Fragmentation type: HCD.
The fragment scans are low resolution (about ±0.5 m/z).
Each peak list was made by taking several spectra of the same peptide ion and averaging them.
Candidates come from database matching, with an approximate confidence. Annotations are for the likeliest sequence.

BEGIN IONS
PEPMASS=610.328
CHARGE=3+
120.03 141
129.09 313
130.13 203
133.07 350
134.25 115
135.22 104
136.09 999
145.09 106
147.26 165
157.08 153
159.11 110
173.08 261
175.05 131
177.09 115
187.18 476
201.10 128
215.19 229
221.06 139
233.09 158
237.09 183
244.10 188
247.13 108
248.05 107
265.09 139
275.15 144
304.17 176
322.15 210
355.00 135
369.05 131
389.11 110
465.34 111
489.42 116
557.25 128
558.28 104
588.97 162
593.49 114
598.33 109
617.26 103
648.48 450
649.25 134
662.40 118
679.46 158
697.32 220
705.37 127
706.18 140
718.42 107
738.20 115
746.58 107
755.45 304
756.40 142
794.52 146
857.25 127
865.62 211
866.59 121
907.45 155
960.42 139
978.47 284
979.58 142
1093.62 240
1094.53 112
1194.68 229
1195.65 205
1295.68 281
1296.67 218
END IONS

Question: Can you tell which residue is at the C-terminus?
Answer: Lysine [K].

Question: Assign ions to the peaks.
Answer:
a(2)+ or y(1)-H2O+ 129.09
Y immonium 136.09
y(1)+ 147.26
b(2)+ 157.08
y(2)+ 275.15
y(10)-H2O++ 588.97
y(11)++ 648.48
y(5)-NH3+ 662.40
y(5)+ 679.46
b(7)-H2O+ 718.42
y(13)-H2O++ 746.58
y(13)++ 755.45
y(6)+ 794.52
y(15)++ 865.62
y(7)+ 907.45
y(8)+ 978.47
y(8)+ M+1 979.58
y(9)+ 1093.62
y(9)+ M+1 1094.53
y(10)+ 1194.68
y(10)+ M+1 1195.65
y(11)+ 1295.68
y(11)+ M+1 1296.67

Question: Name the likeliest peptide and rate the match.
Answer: VGYTITTDALDQLYKK
Match probability: 99%

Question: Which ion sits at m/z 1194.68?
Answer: m/z 1194.68 represents y(10)+, namely the last 10 residues (TDALDQLYKK), charge 1+.